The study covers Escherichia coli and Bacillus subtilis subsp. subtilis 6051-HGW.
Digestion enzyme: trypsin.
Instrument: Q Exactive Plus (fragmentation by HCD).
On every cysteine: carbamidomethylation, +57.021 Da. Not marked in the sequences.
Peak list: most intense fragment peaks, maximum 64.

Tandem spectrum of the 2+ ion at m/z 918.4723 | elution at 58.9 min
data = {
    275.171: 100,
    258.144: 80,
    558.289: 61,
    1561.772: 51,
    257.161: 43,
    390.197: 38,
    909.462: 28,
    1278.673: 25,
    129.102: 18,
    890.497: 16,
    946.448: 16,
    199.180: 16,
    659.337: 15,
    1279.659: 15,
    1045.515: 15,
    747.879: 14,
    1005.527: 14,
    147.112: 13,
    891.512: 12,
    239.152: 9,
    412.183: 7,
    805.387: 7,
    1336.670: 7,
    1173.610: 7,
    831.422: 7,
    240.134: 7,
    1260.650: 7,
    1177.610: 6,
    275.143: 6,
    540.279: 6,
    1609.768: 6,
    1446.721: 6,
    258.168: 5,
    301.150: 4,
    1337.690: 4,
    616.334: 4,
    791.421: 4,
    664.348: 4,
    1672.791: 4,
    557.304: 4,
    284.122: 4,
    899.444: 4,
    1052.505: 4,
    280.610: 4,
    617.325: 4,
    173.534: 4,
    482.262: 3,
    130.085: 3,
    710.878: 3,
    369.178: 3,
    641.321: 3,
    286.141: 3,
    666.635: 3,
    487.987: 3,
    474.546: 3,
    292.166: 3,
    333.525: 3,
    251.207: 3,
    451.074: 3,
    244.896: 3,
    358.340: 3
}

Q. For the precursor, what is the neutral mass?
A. 1834.930 Da [(m/z − 1.00728) × 2].

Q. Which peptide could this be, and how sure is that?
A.
#1 LLDGTYKVDTATPAN[Deamidated]QK	very strong

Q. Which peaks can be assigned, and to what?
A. 147.112 (y1), 275.171 (y2), 390.197 (y3), 558.289 (y5), 659.337 (y6), 831.422 (y8), 946.448 (y9), 1045.515 (y10), 1173.610 (y11), 1336.670 (y12), 747.879 (y14^2+), 1609.768 (y15), 805.387 (y15^2+), 791.421 (b7), 890.497 (b8), 1005.527 (b9), 1177.610 (b11), 1278.673 (b12), 1561.772 (b15), 129.102 (y1-H2O), 130.085 (y1-NH3), 257.161 (y2-H2O), 258.144 (y2-NH3), 641.321 (y6-H2O), 482.262 (b5-H2O), 1260.650 (b12-H2O), 1672.791 (b16-NH3), 199.180 (a2), 909.462 (prec-H2O^2+), 284.122 (internal PAN[Deamidated]), 286.141 (internal LDG), 292.166 (internal YK), 412.183 (internal PAN[Deamidated]Q)

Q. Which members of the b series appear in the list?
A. b7, b8, b9, b11, b12 and b15.